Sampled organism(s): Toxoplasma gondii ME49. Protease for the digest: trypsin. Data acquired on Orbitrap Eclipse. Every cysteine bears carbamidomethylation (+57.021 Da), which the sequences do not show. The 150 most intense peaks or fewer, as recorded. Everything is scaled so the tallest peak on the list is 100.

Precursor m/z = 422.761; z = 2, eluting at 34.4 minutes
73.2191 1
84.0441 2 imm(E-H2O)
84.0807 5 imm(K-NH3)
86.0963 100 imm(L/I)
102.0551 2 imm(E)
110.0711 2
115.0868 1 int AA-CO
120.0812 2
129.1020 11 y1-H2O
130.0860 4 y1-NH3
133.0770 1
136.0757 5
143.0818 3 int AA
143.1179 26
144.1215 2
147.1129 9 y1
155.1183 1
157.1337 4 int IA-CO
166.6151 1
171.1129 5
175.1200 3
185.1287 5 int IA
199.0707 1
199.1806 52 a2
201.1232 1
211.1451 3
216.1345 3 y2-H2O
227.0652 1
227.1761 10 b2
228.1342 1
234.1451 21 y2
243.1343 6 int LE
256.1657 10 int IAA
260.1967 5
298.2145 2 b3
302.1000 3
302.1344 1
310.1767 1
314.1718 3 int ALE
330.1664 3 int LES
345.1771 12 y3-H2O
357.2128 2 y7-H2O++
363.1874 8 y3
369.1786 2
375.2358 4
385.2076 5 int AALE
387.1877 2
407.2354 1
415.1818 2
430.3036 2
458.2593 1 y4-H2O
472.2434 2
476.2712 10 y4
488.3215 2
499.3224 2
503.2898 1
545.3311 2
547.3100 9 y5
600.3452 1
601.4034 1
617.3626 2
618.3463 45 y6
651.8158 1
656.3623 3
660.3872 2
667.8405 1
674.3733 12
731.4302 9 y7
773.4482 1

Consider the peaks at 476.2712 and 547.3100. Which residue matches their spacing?
Observed 71.0388, residue mass 71.0371, matched to alanine (A).

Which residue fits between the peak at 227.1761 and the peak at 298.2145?
The gap equals 71.0384 and corresponds to alanine (A), which has a residue mass of 71.0371.

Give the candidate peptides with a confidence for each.
* LIAALESK - very high
Probable co-eluting peptide: AVEDGLLK (2+), giving b2 171.1129, y2 260.1967, b4 415.1818, y4 430.3036, y5 545.3311, y6 674.3733